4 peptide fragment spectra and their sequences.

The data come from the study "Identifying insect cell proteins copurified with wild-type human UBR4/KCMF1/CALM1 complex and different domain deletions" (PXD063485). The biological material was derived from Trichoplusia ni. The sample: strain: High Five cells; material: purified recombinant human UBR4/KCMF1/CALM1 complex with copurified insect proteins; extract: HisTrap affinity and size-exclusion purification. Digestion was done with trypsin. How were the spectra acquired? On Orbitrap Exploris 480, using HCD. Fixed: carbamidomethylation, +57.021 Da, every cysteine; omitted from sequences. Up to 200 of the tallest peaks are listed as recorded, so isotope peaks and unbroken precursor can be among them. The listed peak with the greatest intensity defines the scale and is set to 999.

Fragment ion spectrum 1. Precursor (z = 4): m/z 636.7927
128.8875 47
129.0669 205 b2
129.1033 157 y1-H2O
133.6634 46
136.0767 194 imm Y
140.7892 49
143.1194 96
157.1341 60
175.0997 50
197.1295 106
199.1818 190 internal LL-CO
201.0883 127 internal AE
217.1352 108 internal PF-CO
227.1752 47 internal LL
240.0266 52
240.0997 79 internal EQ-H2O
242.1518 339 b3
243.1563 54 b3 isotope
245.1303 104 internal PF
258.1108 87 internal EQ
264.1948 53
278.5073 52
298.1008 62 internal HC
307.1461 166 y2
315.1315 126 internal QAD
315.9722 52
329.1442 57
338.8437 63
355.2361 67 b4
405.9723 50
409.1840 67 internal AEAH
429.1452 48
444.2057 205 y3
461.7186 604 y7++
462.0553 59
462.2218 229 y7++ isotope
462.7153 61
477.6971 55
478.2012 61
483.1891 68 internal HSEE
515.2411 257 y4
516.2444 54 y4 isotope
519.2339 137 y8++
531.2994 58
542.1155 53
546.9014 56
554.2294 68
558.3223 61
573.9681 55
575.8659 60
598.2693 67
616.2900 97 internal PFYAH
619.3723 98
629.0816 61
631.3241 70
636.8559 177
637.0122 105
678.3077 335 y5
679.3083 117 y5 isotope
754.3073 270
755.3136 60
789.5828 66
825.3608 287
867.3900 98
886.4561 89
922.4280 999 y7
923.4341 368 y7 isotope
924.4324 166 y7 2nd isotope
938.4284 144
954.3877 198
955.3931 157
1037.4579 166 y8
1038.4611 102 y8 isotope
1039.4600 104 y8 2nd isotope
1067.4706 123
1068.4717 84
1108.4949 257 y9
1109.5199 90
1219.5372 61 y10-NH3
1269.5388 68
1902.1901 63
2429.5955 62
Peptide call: AGLLAEAHSEEAEQADPFYAHCK
Estimated confidence: very high
Modifications: only the fixed ones; Monoisotopic mass: 2543.1387 Da; Backbone bonds with an ion: 10 of 22; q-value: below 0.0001; Source protein: PHD finger protein 14 isoform X1 (LOC113500783, A0A7E5WAL0)

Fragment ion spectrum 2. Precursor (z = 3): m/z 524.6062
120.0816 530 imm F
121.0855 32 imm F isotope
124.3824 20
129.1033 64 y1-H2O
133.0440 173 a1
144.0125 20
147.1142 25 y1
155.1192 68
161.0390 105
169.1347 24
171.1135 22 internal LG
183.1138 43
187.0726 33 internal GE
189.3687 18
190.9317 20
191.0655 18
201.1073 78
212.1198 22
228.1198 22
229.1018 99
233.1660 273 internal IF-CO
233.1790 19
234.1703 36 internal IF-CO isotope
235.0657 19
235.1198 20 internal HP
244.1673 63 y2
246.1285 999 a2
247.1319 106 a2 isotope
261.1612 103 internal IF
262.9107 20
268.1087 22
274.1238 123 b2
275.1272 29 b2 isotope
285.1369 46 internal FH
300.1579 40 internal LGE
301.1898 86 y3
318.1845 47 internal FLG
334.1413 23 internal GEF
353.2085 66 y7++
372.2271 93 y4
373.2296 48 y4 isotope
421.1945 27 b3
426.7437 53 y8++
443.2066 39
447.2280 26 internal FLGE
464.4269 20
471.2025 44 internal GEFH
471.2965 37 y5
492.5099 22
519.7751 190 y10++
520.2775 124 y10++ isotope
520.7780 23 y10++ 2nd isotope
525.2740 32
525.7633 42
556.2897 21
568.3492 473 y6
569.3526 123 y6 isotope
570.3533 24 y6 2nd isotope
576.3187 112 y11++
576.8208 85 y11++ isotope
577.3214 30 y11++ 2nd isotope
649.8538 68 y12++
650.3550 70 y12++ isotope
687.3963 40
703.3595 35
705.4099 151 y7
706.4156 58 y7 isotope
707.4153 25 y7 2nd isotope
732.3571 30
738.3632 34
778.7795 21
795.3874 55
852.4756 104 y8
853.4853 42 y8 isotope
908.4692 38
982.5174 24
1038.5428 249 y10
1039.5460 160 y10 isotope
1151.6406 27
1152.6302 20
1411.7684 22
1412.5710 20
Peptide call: CIFLGEFHPVAGPK
Estimated confidence: very high
Modifications: only the fixed ones; Monoisotopic mass: 1570.7966 Da; Backbone bonds with an ion: 11 of 13; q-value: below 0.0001; Source protein: GATOR complex protein NPRL2-like (LOC113504071, A0A7E5WMI3)

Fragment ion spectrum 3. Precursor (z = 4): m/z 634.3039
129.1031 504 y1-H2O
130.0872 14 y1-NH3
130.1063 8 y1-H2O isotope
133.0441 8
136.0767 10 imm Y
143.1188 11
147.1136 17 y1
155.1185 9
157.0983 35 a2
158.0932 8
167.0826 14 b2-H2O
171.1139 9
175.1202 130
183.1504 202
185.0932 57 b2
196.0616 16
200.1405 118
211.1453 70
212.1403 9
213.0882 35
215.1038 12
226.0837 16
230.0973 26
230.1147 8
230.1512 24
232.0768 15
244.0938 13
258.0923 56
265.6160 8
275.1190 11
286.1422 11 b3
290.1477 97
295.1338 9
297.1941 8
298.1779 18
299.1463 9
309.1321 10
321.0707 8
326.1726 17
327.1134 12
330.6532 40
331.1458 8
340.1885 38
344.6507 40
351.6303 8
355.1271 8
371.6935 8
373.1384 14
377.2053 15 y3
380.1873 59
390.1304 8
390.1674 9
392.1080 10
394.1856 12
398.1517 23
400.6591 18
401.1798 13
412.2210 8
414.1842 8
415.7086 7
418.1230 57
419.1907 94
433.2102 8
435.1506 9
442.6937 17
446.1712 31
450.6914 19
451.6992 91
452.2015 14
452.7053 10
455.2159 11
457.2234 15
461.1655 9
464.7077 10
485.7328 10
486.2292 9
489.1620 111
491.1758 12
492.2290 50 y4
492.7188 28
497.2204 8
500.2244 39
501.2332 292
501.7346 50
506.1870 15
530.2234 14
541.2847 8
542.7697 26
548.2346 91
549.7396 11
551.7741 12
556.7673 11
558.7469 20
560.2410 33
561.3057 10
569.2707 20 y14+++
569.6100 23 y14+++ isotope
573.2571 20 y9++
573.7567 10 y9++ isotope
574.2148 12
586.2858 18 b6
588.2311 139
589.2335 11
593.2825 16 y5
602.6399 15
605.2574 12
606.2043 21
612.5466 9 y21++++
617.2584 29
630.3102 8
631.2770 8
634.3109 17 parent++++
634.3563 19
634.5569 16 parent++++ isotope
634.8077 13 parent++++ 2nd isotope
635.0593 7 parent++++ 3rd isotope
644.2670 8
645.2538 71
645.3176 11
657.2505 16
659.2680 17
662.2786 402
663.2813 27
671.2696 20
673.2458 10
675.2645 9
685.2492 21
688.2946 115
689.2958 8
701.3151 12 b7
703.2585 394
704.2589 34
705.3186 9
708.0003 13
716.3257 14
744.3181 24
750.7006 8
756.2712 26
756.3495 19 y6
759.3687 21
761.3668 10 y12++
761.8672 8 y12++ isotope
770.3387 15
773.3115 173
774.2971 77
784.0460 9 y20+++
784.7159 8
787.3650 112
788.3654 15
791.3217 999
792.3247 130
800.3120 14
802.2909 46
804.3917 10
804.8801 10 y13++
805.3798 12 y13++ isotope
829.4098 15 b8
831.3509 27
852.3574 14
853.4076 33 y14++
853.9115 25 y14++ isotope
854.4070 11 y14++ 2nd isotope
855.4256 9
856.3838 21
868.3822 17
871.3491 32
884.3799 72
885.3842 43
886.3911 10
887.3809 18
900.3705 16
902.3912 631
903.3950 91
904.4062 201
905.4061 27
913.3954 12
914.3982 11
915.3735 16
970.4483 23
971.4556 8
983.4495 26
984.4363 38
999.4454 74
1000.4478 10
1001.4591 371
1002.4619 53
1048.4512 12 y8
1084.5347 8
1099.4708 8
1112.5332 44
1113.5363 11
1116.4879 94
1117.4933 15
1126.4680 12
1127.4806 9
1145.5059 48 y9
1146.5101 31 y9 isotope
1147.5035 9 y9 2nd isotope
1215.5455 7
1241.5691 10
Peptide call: SPTKGDDKPSFTKPYEYTDTEK
Estimated confidence: high
Modifications: none; Monoisotopic mass: 2533.1860 Da; Backbone bonds with an ion: 15 of 21; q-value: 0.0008; Source protein: Protein 4.1 homolog isoform X1 (LOC113494423, A0A7E5VJS5)

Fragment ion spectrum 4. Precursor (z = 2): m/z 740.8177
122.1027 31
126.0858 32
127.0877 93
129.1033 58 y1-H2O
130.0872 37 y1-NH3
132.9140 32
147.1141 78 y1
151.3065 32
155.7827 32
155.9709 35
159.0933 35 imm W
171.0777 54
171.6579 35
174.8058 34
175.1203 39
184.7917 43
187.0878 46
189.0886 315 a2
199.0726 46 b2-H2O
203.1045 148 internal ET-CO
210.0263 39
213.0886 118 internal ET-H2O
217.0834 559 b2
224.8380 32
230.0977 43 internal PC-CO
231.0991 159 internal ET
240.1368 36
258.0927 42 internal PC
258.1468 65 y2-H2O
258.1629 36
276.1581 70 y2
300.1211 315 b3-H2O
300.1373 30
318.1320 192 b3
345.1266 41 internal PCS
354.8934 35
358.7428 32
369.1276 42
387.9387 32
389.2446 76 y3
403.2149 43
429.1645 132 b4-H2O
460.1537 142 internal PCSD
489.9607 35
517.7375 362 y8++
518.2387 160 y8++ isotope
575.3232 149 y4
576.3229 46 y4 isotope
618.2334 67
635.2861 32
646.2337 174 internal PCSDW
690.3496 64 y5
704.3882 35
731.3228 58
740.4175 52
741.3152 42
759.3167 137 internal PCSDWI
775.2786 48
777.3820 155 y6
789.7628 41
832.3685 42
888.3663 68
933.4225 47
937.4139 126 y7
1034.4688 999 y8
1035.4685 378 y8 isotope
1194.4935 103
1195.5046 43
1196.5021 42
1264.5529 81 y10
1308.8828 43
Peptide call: SETEPCSDWIEK
Estimated confidence: very high
Modifications: only the fixed ones; Monoisotopic mass: 1479.6188 Da; Backbone bonds with an ion: 10 of 11; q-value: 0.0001; Source protein: Golgi to ER traffic protein 4 homolog (LOC113492173, A0A7E5VAL3)